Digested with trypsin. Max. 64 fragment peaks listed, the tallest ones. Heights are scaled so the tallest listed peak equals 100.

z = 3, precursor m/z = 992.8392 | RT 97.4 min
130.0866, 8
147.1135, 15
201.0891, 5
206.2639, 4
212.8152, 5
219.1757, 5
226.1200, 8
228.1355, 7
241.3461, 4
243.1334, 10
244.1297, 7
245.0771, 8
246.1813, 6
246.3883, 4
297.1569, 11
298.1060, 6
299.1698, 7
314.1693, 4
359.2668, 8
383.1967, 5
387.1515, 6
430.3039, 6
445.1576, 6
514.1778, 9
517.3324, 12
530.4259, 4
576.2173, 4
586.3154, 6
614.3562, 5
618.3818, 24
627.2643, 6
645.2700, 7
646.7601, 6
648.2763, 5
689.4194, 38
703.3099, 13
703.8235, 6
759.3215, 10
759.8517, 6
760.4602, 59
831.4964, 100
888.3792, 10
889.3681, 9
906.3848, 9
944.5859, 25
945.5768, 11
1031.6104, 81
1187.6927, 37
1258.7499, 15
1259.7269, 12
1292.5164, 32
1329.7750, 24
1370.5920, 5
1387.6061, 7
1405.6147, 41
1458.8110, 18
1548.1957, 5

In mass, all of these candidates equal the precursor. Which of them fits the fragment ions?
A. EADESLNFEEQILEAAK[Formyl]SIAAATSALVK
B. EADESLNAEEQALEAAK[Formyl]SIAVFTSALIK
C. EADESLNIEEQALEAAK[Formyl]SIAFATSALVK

Answer: A, EADESLNFEEQILEAAK[Formyl]SIAAATSALVK. Number of matched b and y ions: 22 for A, 5 for B and 11 for C.

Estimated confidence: 0.90
Marked peaks: y1 at 147.1135, y2 at 246.1813, y3 at 359.2668, y4 at 430.3039, y5 at 517.3324, y6 at 618.3818, y7 at 689.4194, y8 at 760.4602, y9 at 831.4964, y10 at 944.5859, y11 at 1031.6104, y12 at 1187.6927, y13 at 1258.7499, y14 at 1329.7750, y15 at 1458.8110, b2 at 201.0891, b4 at 445.1576, b6 at 645.2700, b7 at 759.3215, b8 at 906.3848, b11 at 1292.5164, b12 at 1405.6147, y1-NH3 at 130.0866, b3-H2O at 298.1060, b5-H2O at 514.1778, b6-H2O at 627.2643, b8-H2O at 888.3792, b8-NH3 at 889.3681, b12-H2O at 1387.6061, int. K[Formyl]S-H2O at 226.1200, int. LN at 228.1355, int. LE at 243.1334, int. K[Formyl]S at 244.1297, int. DE at 245.0771, int. AAK[Formyl] at 299.1698, int. LEA at 314.1693, int. EEQ at 387.1515